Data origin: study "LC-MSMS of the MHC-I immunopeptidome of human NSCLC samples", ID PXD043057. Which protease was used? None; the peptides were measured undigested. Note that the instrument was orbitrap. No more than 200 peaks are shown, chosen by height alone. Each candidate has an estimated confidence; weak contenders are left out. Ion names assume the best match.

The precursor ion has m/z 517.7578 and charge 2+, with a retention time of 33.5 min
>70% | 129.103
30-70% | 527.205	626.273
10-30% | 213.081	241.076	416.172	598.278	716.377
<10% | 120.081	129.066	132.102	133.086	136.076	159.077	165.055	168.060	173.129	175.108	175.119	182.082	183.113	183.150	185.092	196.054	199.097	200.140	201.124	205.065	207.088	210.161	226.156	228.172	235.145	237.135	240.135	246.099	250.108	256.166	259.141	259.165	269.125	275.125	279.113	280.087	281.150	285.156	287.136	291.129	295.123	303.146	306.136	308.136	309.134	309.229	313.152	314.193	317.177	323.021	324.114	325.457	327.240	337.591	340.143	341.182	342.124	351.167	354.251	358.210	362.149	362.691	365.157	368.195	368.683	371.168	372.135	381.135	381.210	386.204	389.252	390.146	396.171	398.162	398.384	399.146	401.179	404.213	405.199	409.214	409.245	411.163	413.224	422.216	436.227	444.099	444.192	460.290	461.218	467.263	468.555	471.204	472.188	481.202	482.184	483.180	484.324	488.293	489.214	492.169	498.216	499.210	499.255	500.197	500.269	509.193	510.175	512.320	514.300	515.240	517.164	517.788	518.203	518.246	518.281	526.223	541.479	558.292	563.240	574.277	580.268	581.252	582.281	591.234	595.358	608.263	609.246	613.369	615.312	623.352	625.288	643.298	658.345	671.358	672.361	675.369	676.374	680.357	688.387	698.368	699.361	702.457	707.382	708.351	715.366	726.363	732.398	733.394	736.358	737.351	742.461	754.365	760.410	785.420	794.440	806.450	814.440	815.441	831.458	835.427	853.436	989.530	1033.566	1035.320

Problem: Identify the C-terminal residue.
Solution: Tyrosine, Y.

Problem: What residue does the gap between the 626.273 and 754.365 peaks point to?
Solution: With a residue mass of 128.095, lysine (K) matches the gap of 128.092.

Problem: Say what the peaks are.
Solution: imm(Y) (136.076), y1 (182.082), a2 (213.081), b2 (241.076), int. TGQ-18 (269.125), y2 (281.150), int. GQV (285.156), int. TGQ (287.136), b3-18 (324.114), int. VKV (327.240), b3 (342.124), b7-18^2 (368.683), b4-18 (381.135), int. TGQV (386.204), int. CTGQ (390.146), b4 (399.146), y3 (409.245), a5 (499.210), b5-18 (509.193), b5-17 (510.175), b5 (527.205), a6 (598.278), b6-18 (608.263), b6-17 (609.246), b6 (626.273), b7-18 (736.358), b7 (754.365), y7 (794.440), b8-18 (835.427), b8 (853.436)

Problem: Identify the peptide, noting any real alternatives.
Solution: HCTGQVKVY - confident

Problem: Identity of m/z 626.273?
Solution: mz=626.273; ion=b6; description=the first 6 residues (HCTGQV), charge 1+

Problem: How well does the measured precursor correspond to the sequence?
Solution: Calc. m/z 517.7580, error -0.4 ppm.

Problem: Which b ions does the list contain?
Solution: b2, b3, b4, b5, b6, b7 and b8.